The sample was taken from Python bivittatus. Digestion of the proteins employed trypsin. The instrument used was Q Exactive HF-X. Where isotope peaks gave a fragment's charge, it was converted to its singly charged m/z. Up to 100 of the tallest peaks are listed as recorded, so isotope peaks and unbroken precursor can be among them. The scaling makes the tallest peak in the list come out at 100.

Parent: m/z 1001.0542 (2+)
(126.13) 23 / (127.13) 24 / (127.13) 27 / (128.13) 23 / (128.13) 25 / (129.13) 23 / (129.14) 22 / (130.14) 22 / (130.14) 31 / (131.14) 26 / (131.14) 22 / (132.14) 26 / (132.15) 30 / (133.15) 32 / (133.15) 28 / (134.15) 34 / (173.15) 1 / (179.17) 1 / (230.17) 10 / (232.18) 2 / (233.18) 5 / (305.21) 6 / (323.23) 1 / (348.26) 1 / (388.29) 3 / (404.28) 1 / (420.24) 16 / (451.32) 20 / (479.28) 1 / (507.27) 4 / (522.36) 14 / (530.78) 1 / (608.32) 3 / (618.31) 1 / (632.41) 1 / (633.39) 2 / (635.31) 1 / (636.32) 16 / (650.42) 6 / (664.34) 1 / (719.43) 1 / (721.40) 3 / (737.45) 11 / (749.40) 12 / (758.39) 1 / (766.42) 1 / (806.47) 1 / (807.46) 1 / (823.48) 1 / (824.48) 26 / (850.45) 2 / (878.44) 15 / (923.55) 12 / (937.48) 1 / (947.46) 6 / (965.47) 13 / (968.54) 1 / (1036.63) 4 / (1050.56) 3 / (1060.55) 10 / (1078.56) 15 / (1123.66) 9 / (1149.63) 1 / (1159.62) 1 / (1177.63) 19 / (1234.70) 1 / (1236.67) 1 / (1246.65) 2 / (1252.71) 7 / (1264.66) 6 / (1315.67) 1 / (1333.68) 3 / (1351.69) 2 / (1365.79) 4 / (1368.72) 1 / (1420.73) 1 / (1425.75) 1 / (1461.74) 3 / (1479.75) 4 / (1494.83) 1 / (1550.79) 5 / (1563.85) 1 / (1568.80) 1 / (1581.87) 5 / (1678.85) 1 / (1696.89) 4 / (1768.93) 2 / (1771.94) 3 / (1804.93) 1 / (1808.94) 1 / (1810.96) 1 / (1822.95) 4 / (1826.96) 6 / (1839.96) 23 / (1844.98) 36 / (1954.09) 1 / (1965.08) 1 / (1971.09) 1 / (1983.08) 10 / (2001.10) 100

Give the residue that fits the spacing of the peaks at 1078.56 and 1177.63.
The gap equals 99.07 and corresponds to valine (V), which has a residue mass of 99.07.

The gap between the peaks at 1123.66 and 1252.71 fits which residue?
Gap: 129.05 | Match: glutamate (E) | Residue mass: 129.04

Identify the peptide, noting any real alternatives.
1. (tmtpro)-DSEIESLVSSQAK(tmtpro) (0.99)

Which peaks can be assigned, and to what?
y1 (451.32), y2 (522.36), y3 (650.42), y4 (737.45), y5 (824.48), y6 (923.55), y7 (1036.63), y8 (1123.66), y9 (1252.71), y10 (1365.79), y11 (1494.83), y12 (1581.87), b1 (420.24), b2 (507.27), b3 (636.32), b4 (749.40), b5 (878.44), b6 (965.47), b7 (1078.56), b8 (1177.63), b9 (1264.66), b10 (1351.69), b11 (1479.75), b12 (1550.79), y3-H2O (632.41), y3-NH3 (633.39), y4-H2O (719.43), y5-H2O (806.47), y5-NH3 (807.46), y9-H2O (1234.70), y12-H2O (1563.85), b3-H2O (618.31), b6-H2O (947.46), b7-H2O (1060.55), b8-H2O (1159.62), b9-H2O (1246.65), b10-H2O (1333.68), b11-H2O (1461.74), a2 (479.28), a3 (608.32), a4 (721.40), a5 (850.45), a6 (937.48), a7 (1050.56), a8 (1149.63), a9 (1236.67), prec (2001.10), intact tag (305.21), reporter (126.13), reporter (127.13), reporter (127.13), reporter (128.13), reporter (128.13), reporter (129.13), reporter (129.14), reporter (130.14), reporter (130.14), reporter (131.14), reporter (131.14), reporter (132.14), reporter (132.15), reporter (133.15), reporter (133.15), reporter (134.15)

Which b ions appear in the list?
b1, b2, b3, b4, b5, b6, b7, b8, b9, b10, b11 and b12.